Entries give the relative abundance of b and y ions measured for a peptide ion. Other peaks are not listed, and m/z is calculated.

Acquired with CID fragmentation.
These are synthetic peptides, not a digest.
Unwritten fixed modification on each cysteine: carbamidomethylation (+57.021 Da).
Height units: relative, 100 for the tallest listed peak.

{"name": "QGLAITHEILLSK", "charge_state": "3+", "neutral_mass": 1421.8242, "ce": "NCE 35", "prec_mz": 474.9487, "peaks": [[147.113,2,"y1"],[174.118,1,"y3++"],[186.087,1,"b2"],[230.660,1,"y4++"],[234.145,6,"y2"],[287.202,1,"y5++"],[299.171,2,"b3"],[347.229,6,"y3"],[361.203,1,"b7++"],[370.208,1,"b4"],[420.253,31,"y7++"],[425.725,1,"b8++"],[460.313,16,"y4"],[470.777,4,"y8++"],[482.267,1,"b9++"],[483.293,1,"b5"],[527.319,100,"y9++"],[538.809,1,"b10++"],[562.837,42,"y10++"],[573.397,15,"y5"],[584.340,1,"b6"],[595.351,2,"b11++"],[619.379,12,"y11++"],[638.867,3,"b12++"],[647.890,6,"y12++"],[702.440,39,"y6"],[721.399,1,"b7"],[839.499,4,"y7"],[850.442,1,"b8"],[940.546,1,"y8"],[963.526,1,"b9"],[1053.630,1,"y9"],[1076.610,1,"b10"]]}

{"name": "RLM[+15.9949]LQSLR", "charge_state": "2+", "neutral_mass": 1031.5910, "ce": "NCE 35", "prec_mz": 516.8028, "peaks": [[175.119,69,"y1"],[252.150,2,"y4++"],[265.660,1,"b4++"],[270.192,29,"b2"],[288.203,31,"y2"],[329.689,7,"b5++"],[373.205,26,"b6++"],[375.235,10,"y3"],[382.210,7,"y6++"],[417.228,22,"b3"],[429.747,24,"b7++"],[438.752,12,"y7++"],[503.294,13,"y4"],[530.312,5,"b4"],[616.378,14,"y5"],[658.370,26,"b5"],[745.403,29,"b6"],[763.413,12,"y6"],[858.487,100,"b7"],[876.497,26,"y7"]]}

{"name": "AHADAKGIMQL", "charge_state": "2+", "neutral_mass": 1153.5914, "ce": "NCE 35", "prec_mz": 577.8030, "peaks": [[209.103,49,"b2"],[233.606,1,"b5++"],[260.160,21,"y2"],[280.140,23,"b3"],[297.653,1,"b6++"],[326.164,2,"b7++"],[345.204,1,"y6++"],[382.706,1,"b8++"],[391.201,12,"y3"],[395.167,10,"b4"],[438.236,11,"y8++"],[448.226,5,"b9++"],[466.204,11,"b5"],[504.285,8,"y4"],[512.256,79,"b10++"],[542.284,43,"y10++"],[561.307,13,"y5"],[594.299,7,"b6"],[651.321,3,"b7"],[689.401,5,"y6"],[760.439,15,"y7"],[764.405,31,"b8"],[875.466,50,"y8"],[895.445,33,"b9"],[946.503,100,"y9"],[1023.504,3,"b10"]]}

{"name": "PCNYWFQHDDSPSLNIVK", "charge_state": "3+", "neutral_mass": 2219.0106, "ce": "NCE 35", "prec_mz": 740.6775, "peaks": [[237.158,1,"y4++"],[246.181,3,"y2"],[258.091,14,"b2"],[337.216,1,"y6++"],[359.265,4,"y3"],[372.134,11,"b3"],[385.742,2,"y7++"],[429.258,5,"y8++"],[473.308,4,"y4"],[535.197,9,"b4"],[544.285,6,"y10++"],[567.235,9,"b8++"],[586.392,4,"y5"],[612.815,42,"y11++"],[624.748,31,"b9++"],[673.424,23,"y6"],[676.844,16,"y12++"],[682.262,40,"b10++"],[721.276,3,"b5"],[725.778,23,"b11++"],[750.378,11,"y13++"],[770.477,37,"y7"],[774.304,4,"b12++"],[817.820,8,"b13++"],[843.418,43,"y14++"],[857.509,25,"y8"],[868.345,13,"b6"],[924.949,31,"y15++"],[931.384,30,"b15++"],[972.536,33,"y9"],[981.971,100,"y16++"],[987.926,18,"b16++"],[996.403,21,"b7"],[1037.460,31,"b17++"],[1061.986,43,"y17++"],[1087.563,34,"y10"],[1133.462,2,"b8"],[1224.622,15,"y11"],[1248.489,2,"b9"],[1352.680,2,"y12"],[1363.516,1,"b10"],[1450.548,2,"b11"],[1499.749,1,"y13"],[1547.601,1,"b12"],[1747.717,1,"b14"]]}

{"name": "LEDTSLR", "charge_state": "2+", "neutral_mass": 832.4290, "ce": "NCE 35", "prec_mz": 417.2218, "peaks": [[175.119,2,"y1"],[238.645,1,"y4++"],[243.134,44,"b2"],[288.203,4,"y2"],[296.158,1,"y5++"],[358.161,7,"b3"],[360.680,1,"y6++"],[375.235,6,"y3"],[459.209,3,"b4"],[476.283,12,"y4"],[546.241,1,"b5"],[591.310,100,"y5"],[659.325,1,"b6"],[720.352,12,"y6"]]}

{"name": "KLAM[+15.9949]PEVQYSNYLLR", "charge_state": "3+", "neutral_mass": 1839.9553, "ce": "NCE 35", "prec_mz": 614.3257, "peaks": [[175.119,4,"y1"],[201.147,1,"y3++"],[242.186,2,"b2"],[279.159,1,"b5++"],[282.679,1,"y4++"],[288.203,25,"y2"],[313.223,4,"b3"],[339.700,3,"y5++"],[343.681,11,"b6++"],[383.216,10,"y6++"],[393.215,28,"b7++"],[401.287,41,"y3"],[457.244,91,"b8++"],[460.259,75,"b4"],[464.748,44,"y7++"],[528.777,38,"y8++"],[538.776,60,"b9++"],[557.312,6,"b5"],[564.350,38,"y4"],[578.311,25,"y9++"],[582.292,40,"b10++"],[639.313,31,"b11++"],[678.393,54,"y5"],[686.354,32,"b6"],[691.359,83,"y11++"],[720.845,61,"b12++"],[764.877,4,"y12++"],[765.425,100,"y6"],[777.387,53,"b13++"],[785.423,46,"b7"],[800.395,6,"y13++"],[833.929,56,"b14++"],[856.937,10,"y14++"],[913.481,44,"b8"],[928.489,99,"y7"],[1056.547,11,"y8"],[1076.544,7,"b9"],[1155.616,2,"y9"],[1163.577,2,"b10"],[1277.620,1,"b11"],[1284.658,1,"y10"],[1381.711,1,"y11"],[1553.767,1,"b13"]]}

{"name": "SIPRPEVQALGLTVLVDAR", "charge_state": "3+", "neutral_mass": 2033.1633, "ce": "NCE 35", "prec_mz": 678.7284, "peaks": [[201.123,1,"b2"],[246.156,21,"y2"],[276.169,1,"b5++"],[298.176,1,"b3"],[361.183,20,"y3"],[387.229,1,"y7++"],[390.224,1,"b7++"],[443.771,3,"y8++"],[454.253,2,"b8++"],[454.277,2,"b4"],[460.251,57,"y4"],[472.282,1,"y9++"],[528.824,2,"y10++"],[546.314,24,"b10++"],[551.330,2,"b5"],[564.343,2,"y11++"],[573.336,64,"y5"],[574.825,27,"b11++"],[628.372,2,"y12++"],[631.367,31,"b12++"],[672.404,25,"y6"],[680.373,1,"b6"],[731.425,35,"b14++"],[742.428,1,"y14++"],[773.452,27,"y7"],[779.441,40,"b7"],[787.967,100,"b15++"],[886.536,14,"y8"],[907.500,2,"b8"],[930.533,7,"b18++"],[943.557,22,"y9"],[978.537,5,"b9"],[1056.641,1,"y10"],[1091.621,2,"b10"],[1127.678,1,"y11"],[1148.642,2,"b11"],[1261.726,1,"b12"]]}

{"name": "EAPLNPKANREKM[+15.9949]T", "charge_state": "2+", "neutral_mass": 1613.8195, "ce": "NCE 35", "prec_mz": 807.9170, "peaks": [[267.101,1,"y2"],[298.140,1,"b3"],[395.196,3,"y3"],[411.224,1,"b4"],[411.229,1,"b8++"],[497.261,1,"y8++"],[524.238,1,"y4"],[525.267,4,"b5"],[545.787,4,"y9++"],[546.301,1,"b10++"],[602.809,9,"y10++"],[610.823,1,"b11++"],[622.320,1,"b6"],[659.351,1,"y11++"],[674.870,17,"b12++"],[680.340,3,"y5"],[707.877,100,"y12++"],[743.396,32,"y13++"],[748.388,11,"b13++"],[750.414,1,"b7"],[794.383,5,"y6"],[821.452,1,"b8"],[865.420,12,"y7"],[935.495,1,"b9"],[993.515,3,"y8"],[1090.567,55,"y9"],[1091.596,21,"b10"],[1204.610,8,"y10"],[1220.638,4,"b11"],[1317.694,1,"y11"],[1348.733,3,"b12"],[1414.747,1,"y12"]]}

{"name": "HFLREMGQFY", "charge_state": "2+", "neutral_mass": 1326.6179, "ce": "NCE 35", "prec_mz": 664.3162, "peaks": [[285.135,19,"b2"],[329.150,15,"y2"],[342.185,1,"b5++"],[398.219,2,"b3"],[407.705,1,"b6++"],[436.216,3,"b7++"],[457.208,1,"y3"],[500.245,59,"b8++"],[514.230,1,"y4"],[522.253,1,"y8++"],[554.320,4,"b4"],[573.779,100,"b9++"],[595.787,1,"y9++"],[645.270,4,"y5"],[683.362,5,"b5"],[774.313,1,"y6"],[814.403,14,"b6"],[871.424,6,"b7"],[930.414,8,"y7"],[999.483,26,"b8"],[1043.498,29,"y8"],[1146.551,3,"b9"],[1190.566,14,"y9"]]}

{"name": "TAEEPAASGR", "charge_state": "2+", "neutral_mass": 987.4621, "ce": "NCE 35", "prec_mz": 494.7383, "peaks": [[173.092,17,"b2"],[175.119,17,"y1"],[231.127,3,"y5++"],[232.140,4,"y2"],[279.653,16,"y6++"],[302.135,12,"b3"],[319.172,14,"y3"],[344.175,4,"y7++"],[390.210,10,"y4"],[408.696,32,"y8++"],[431.177,62,"b4"],[444.215,15,"y9++"],[461.247,16,"y5"],[528.230,7,"b5"],[558.299,100,"y6"],[599.267,7,"b6"],[670.304,8,"b7"],[687.342,30,"y7"],[757.336,2,"b8"],[814.358,10,"b9"],[816.385,39,"y8"],[887.422,1,"y9"]]}

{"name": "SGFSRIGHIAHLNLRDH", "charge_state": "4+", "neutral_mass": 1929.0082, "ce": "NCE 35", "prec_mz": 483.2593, "peaks": [[143.073,1,"y3+++"],[145.061,5,"b2"],[156.077,7,"y1"],[180.768,1,"y4+++"],[214.106,1,"y3++"],[268.135,2,"b5++"],[270.648,1,"y4++"],[271.104,5,"y2"],[281.480,1,"b8+++"],[292.129,5,"b3"],[302.163,1,"y7+++"],[319.175,2,"b9+++"],[324.677,2,"b6++"],[325.842,1,"y8+++"],[327.670,3,"y5++"],[342.854,1,"b10+++"],[353.188,2,"b7++"],[363.537,6,"y9+++"],[379.161,5,"b4"],[384.212,41,"y6++"],[388.540,8,"b11+++"],[409.223,14,"y10+++"],[421.717,53,"b8++"],[426.235,6,"b12+++"],[427.205,6,"y3"],[428.230,5,"y11+++"],[452.741,20,"y7++"],[464.249,61,"b13+++"],[465.925,1,"y12+++"],[488.260,4,"y8++"],[501.944,22,"b14+++"],[513.778,9,"b10++"],[540.289,12,"y4"],[544.802,50,"y9++"],[546.969,45,"y14+++"],[553.978,6,"b15+++"],[582.307,36,"b11++"],[592.320,100,"b16+++"],[595.992,96,"y15+++"],[613.331,10,"y10++"],[614.999,97,"y16+++"],[638.849,6,"b12++"],[641.842,11,"y11++"],[648.346,3,"b6"],[654.332,20,"y5"],[695.871,9,"b13++"],[698.384,3,"y12++"],[705.368,11,"b7"],[752.413,2,"b14++"],[767.416,10,"y6"],[776.434,1,"y13++"],[819.950,1,"y14++"],[830.463,1,"b15++"],[842.427,8,"b8"],[904.475,2,"y7"],[955.511,2,"b9"],[975.512,1,"y8"],[1026.548,4,"b10"]]}

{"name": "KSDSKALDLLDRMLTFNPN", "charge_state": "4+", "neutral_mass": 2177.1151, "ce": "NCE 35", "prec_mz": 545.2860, "peaks": [[166.084,1,"b3++"],[182.768,1,"b5+++"],[216.134,1,"b2"],[230.114,100,"y2"],[244.141,3,"b7+++"],[309.166,1,"b6++"],[331.161,6,"b3"],[344.156,8,"y3"],[357.873,1,"b10+++"],[365.708,3,"b7++"],[396.215,1,"b11+++"],[418.193,1,"b4"],[423.222,8,"b8++"],[448.249,4,"b12+++"],[479.764,9,"b9++"],[491.929,3,"b13+++"],[496.753,5,"y8++"],[529.624,73,"b14+++"],[546.288,1,"b5"],[554.266,2,"y9++"],[563.306,24,"b15+++"],[587.650,3,"y15+++"],[592.273,4,"y5"],[593.819,7,"b11++"],[612.329,37,"b16+++"],[617.325,6,"b6"],[655.003,1,"y17+++"],[724.864,2,"y12++"],[730.409,2,"b7"],[737.390,6,"b13++"],[781.406,1,"y13++"],[793.932,36,"b14++"],[816.924,1,"y14++"],[836.397,3,"y7"],[844.456,22,"b15++"],[845.436,5,"b8"],[917.990,53,"b16++"],[924.488,1,"y16++"],[958.520,1,"b9"],[975.012,18,"b17++"],[992.498,1,"y8"],[1025.517,1,"y18++"],[1071.604,1,"b10"],[1107.525,1,"y9"],[1220.609,1,"y10"]]}